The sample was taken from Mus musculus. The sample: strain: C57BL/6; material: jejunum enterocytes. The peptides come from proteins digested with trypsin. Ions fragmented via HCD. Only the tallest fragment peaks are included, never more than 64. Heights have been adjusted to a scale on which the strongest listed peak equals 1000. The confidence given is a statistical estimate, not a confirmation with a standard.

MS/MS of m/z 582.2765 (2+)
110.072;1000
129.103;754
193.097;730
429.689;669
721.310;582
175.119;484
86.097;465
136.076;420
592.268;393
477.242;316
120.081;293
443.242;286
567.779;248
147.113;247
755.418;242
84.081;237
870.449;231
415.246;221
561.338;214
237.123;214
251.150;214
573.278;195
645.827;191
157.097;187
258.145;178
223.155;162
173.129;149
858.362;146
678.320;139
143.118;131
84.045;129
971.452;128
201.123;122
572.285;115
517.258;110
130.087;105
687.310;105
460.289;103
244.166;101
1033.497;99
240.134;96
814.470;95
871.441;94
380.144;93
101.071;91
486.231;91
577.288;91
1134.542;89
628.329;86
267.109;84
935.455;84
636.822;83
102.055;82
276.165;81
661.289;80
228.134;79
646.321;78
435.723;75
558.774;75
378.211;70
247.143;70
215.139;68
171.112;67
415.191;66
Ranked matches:
1. QWKEDWGSK	very likely, 90%
Mods: none | Theoretical neutral mass: 1162.5407 Da | Bonds covered: 4 of 8 | Protein: Harmonin (Ush1c, E9QMN1) | Species: Mus musculus | Order not fixed by the main ion series: Q1-K3, W6-S8
Ion assignments: 129.10: y1-H2O; 721.31: y6; 592.27: y5; 477.24: y4; 443.24: b3; 147.11: y1; 84.08: imm. K-NH3; 415.25: a3; 573.28: prec-H2O^2; 84.05: imm. E-H2O; 572.29: b4; 130.09: y1-NH3; 687.31: b5; 101.07: a1; 102.06: imm. E